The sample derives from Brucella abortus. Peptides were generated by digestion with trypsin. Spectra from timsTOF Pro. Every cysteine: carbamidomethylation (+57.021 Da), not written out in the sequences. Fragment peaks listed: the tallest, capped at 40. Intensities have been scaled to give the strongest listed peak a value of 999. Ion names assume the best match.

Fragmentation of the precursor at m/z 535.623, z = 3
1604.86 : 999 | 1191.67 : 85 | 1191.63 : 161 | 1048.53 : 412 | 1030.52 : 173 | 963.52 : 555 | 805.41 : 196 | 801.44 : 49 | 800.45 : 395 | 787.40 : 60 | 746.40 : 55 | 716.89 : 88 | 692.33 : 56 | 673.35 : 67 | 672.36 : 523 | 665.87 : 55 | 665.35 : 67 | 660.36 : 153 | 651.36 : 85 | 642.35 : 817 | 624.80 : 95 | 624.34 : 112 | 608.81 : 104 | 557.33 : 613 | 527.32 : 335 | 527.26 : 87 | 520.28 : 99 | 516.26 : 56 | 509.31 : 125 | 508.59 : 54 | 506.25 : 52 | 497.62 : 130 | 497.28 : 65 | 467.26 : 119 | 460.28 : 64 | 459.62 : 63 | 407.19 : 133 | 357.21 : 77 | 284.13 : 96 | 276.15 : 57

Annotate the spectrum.
y2: 276.15
y4: 460.28
y5: 557.33
y6: 672.36
y7: 800.45
y8: 963.52
y10: 1191.63
y11++: 660.36
y12++: 716.89
y13+++: 497.28
b5: 527.32
b6: 642.35
b7: 805.41
b8++: 467.26
b9: 1048.53
b11++: 608.81
b12++: 665.35
y11-H2O++: 651.36
b5-H2O: 509.31
b6-H2O: 624.34
b7-H2O: 787.40
b9-H2O: 1030.52
b9-NH3++: 516.26
precursor: 1604.86
int DPA: 284.13
int KID: 357.21
int DYK: 407.19
int KIDY: 520.28

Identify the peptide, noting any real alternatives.
DGLKIDYKDPAIEK
Confidence: 0.99